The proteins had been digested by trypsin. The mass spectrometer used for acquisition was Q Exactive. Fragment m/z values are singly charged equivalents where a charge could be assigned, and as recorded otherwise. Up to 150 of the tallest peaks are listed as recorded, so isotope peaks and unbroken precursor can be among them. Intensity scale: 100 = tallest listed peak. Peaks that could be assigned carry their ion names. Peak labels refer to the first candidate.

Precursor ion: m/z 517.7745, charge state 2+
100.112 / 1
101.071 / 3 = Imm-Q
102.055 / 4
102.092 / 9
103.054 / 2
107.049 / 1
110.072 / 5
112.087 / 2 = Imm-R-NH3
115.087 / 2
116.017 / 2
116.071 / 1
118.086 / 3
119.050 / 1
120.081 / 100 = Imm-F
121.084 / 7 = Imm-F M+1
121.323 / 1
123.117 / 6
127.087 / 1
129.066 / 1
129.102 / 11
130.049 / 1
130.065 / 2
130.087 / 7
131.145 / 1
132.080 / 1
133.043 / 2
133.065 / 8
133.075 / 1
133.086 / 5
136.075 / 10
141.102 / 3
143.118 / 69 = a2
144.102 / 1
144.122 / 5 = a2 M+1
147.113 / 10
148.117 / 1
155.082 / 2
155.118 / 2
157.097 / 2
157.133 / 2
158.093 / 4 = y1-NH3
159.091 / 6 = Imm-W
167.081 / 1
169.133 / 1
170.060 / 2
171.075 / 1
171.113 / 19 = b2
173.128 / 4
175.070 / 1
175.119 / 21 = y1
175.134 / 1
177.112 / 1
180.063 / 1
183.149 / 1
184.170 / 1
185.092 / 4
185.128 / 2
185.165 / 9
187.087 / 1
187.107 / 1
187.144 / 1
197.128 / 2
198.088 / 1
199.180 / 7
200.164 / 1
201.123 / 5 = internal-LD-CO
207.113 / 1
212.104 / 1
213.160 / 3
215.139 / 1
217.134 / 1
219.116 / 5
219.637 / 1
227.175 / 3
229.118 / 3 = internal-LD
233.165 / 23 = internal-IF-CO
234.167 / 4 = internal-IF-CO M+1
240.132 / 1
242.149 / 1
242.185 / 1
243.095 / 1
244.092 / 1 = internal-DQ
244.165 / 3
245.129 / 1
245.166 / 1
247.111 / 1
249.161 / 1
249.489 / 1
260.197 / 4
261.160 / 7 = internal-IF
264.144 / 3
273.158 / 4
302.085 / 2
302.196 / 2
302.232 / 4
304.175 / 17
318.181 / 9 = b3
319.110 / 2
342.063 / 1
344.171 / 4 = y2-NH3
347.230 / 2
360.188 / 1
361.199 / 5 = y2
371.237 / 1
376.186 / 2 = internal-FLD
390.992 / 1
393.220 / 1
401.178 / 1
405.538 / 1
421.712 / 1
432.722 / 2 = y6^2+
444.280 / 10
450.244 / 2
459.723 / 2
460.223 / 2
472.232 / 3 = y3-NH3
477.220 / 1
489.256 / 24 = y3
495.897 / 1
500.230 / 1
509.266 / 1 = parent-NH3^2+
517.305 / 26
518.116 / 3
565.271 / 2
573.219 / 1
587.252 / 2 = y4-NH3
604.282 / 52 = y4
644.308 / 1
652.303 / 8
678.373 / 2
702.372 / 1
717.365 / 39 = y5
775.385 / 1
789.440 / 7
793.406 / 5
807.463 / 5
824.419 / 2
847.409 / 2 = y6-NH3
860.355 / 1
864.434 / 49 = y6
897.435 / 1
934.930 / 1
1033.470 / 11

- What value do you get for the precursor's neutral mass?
  1033.534 Da, from (m/z − 1.00728) × 2.

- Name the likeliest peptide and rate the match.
  GIFLDQWR
P(correct): 0.99

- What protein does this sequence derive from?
  Pumilio homolog 1 (pum1, S6B5C2), residues 145 to 152.

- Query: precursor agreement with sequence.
  Calc. m/z 517.7745, error -0.1 ppm.

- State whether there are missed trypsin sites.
  None present.